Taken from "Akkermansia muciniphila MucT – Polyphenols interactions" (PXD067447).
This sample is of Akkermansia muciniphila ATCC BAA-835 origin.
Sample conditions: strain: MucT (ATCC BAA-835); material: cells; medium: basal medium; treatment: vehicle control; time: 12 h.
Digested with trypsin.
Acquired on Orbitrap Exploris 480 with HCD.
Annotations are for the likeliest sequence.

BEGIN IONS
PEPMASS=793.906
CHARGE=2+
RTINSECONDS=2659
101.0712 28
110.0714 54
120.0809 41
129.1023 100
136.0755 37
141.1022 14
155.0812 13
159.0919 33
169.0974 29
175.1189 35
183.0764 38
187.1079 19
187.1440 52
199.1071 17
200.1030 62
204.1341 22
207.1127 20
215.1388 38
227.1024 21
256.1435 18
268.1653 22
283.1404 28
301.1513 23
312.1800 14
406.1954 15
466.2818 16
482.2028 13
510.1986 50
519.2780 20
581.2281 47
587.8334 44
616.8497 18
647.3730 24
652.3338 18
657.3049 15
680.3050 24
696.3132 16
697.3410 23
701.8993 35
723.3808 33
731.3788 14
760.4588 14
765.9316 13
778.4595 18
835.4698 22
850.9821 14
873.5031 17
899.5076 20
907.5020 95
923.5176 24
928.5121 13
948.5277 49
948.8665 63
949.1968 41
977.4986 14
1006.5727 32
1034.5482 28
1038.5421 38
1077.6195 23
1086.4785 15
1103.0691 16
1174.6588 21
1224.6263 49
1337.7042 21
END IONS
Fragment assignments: 101.0712 -> imm(Q), 136.0755 -> imm(Y), 159.0919 -> imm(W), 175.1189 -> y1, 268.1653 -> internal-PAV, 466.2818 -> y3, 482.2028 -> a4, 510.1986 -> b4, 587.8334 -> y11²⁺, 680.3050 -> b6, 723.3808 -> y6, 907.5020 -> y8, 1006.5727 -> y9, 1174.6588 -> y11
Best match: [Gln->pyro-Glu]-QDWPAVIAAADKYR (prob. 99%)
Formula: C73H107N19O21 | Matched intensity: 26% | Cleavages seen: 7 of 13 | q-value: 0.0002 | From protein: Tetratricopeptide TPR_2 repeat protein (Amuc_0544, B2UP12) | Position in protein: 921-934 | Protein's organism: Akkermansia muciniphila | Neutral mass: 1585.797 Da | Order taken from the database: Q1-W3, I7-A8, A9-D11, K12-Y13